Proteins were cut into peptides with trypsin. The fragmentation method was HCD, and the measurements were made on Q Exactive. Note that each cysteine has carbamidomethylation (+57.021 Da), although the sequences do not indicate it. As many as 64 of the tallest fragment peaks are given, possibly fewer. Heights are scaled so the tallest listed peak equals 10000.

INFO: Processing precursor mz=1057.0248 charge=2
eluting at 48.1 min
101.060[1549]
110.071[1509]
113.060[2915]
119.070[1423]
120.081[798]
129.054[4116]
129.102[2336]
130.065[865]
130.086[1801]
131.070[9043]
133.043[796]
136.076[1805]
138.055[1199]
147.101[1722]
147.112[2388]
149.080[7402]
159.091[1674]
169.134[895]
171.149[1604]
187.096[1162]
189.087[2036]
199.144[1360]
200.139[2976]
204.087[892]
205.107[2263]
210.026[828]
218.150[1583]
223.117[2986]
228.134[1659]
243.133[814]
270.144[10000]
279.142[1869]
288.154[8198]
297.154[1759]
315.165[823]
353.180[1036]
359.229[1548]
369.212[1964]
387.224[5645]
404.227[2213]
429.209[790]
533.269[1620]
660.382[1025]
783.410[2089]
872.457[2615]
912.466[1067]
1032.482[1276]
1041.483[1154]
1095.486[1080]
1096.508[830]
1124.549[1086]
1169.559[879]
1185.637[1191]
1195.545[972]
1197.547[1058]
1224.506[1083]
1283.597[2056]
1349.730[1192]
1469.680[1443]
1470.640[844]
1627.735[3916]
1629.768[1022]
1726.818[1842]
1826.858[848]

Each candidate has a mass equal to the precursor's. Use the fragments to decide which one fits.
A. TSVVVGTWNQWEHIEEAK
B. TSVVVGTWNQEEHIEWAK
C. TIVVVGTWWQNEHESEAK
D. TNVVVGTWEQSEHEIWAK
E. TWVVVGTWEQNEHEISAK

B; TSVVVGTWNQEEHIEWAK.

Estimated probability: 0.99
Explained peaks: 147.112 y1, 218.150 y2, 404.227 y3, 533.269 y4, 783.410 y6, 912.466 y7, 1041.483 y8, 1169.559 y9, 1283.597 y10, 1469.680 y11, 1627.735 y13, 1726.818 y14, 189.087 b2, 288.154 b3, 387.224 b4, 129.102 y1-H2O, 130.086 y1-NH3, 200.139 y2-H2O, 270.144 b3-H2O, 369.212 b4-H2O, 359.229 a4, 171.149 VV-CO internal, 199.144 VV internal, 243.133 IE internal, 429.209 IEW internal, 110.071 Imm-H, 159.091 Imm-W